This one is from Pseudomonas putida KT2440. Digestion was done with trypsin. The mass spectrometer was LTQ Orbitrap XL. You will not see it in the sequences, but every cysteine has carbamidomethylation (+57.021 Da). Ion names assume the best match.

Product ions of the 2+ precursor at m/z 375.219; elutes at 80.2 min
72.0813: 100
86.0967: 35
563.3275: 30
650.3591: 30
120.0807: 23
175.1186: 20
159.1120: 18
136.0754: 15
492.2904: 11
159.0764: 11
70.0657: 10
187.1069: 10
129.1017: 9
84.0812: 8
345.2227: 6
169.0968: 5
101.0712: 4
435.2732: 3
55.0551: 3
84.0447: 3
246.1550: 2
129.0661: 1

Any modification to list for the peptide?
No reportable modification.

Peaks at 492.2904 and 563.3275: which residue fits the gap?
Peak-to-peak difference 71.0371; matches alanine (A), residue mass 71.0371.

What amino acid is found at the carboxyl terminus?
Residue: arginine (R).

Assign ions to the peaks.
175.1186 is y1 | 345.2227 is y3 | 492.2904 is y4 | 563.3275 is y5 | 650.3591 is y6 | 187.1069 is b2 | 169.0968 is b2-H2O | 159.1120 is a2 | 159.0764 is SA internal | 72.0813 is imm. V | 86.0967 is imm. L/I | 120.0807 is imm. F

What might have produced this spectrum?
VSAFLGR (0.98)

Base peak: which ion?
The peak at m/z 72.0813 is the ion imm. V, which here means the immonium ion of valine.

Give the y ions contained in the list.
y1, y3, y4, y5 and y6.